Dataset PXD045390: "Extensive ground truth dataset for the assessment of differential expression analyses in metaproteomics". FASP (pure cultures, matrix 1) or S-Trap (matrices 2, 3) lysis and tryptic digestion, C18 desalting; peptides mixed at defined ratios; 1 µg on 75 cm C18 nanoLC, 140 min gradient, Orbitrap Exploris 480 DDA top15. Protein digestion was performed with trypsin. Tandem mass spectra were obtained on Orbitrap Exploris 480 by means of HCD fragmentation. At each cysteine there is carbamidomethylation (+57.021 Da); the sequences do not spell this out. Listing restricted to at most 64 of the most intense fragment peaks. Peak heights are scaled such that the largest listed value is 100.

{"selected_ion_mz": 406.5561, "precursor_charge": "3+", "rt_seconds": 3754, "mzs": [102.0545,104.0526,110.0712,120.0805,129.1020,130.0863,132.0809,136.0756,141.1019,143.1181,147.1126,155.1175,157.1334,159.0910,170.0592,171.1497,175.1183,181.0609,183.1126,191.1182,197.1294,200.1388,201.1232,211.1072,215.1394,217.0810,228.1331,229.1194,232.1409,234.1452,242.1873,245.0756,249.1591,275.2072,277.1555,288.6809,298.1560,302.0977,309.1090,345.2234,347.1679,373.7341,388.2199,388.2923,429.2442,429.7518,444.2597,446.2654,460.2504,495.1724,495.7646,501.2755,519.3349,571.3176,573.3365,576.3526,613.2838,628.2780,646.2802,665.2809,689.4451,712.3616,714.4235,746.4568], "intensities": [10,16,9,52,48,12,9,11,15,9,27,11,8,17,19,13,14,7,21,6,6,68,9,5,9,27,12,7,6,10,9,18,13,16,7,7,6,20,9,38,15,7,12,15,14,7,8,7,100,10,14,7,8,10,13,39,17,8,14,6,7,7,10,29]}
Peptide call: NLDEGLGMIKK (0.99)
Chemical formula: C52H92N14O17S
Calculated monoisotopic mass: 1216.6486 Da
Mass error: -1.7 ppm
Backbone bonds with an ion: 8 of 10
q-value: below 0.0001
Order not fixed by the main ion series: N1-L2, D3-E4
Labelled peaks:
- 102.0545: imm. E
- 104.0526: imm. M
- 129.1020: y1-H2O
- 130.0863: y1-NH3
- 147.1126: y1
- 200.1388: a2
- 211.1072: b2-NH3
- 228.1331: b2
- 275.2072: y2
- 288.6809: y5²⁺
- 302.0977: internal DEG
- 345.2234: y6²⁺
- 373.7341: y7²⁺
- 388.2923: y3
- 429.2442: y8-H2O²⁺
- 495.7646: y9²⁺
- 519.3349: y4
- 576.3526: y5
- 689.4451: y6
- 746.4568: y7